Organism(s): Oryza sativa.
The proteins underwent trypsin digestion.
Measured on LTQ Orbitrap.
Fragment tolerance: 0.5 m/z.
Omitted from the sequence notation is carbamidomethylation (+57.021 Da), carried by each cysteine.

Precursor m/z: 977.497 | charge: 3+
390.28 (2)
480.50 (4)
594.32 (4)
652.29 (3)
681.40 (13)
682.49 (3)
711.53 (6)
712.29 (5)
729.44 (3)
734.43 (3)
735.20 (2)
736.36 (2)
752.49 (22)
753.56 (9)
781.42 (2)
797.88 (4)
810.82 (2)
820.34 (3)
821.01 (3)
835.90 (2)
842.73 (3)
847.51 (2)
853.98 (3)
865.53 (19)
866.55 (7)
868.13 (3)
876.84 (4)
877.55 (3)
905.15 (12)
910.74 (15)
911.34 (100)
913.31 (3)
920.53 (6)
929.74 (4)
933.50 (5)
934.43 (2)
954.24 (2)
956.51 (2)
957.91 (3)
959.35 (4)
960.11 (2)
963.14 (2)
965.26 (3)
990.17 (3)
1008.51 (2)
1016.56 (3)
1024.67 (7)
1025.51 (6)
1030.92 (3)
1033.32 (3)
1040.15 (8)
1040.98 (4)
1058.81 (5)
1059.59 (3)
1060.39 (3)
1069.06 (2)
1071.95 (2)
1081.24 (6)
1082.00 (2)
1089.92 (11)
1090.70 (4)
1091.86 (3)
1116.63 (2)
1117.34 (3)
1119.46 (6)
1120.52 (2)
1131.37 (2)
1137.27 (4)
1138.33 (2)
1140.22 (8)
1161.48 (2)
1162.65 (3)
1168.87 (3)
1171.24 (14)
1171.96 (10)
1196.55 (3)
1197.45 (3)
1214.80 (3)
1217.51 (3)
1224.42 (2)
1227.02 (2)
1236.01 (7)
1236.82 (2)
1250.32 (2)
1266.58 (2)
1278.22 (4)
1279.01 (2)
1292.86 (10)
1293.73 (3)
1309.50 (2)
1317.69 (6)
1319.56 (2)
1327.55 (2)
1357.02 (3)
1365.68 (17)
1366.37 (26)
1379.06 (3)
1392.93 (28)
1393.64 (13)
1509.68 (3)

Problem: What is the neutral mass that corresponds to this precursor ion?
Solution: Applying (m/z − 1.00728) × 3 yields 2929.469 Da.

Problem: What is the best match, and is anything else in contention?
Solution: SLPYEYVEENLGDKSDLLLASNPVHK
Match probability: 99%
Other possibilities: none

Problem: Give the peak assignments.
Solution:
m/z 594.32: y(5)
m/z 681.40: y(6)
m/z 682.49: y(6) iso1
m/z 711.53: y(13)^2
m/z 752.49: y(7)
m/z 753.56: y(7) iso1
m/z 865.53: y(8)
m/z 866.55: y(8) iso1
m/z 911.34: y(17)^2
m/z 1040.15: y(19)^2
m/z 1089.92: y(20)^2 or b(19)^2
m/z 1171.24: y(21)^2
m/z 1365.68: y(24)^2
m/z 1392.93: b(25)^2
m/z 1509.68: b(13)

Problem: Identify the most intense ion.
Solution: m/z 911.34 corresponds to y(17)^2, i.e. the last 17 residues (NLGDKSDLLLASNPVHK), charge 2+.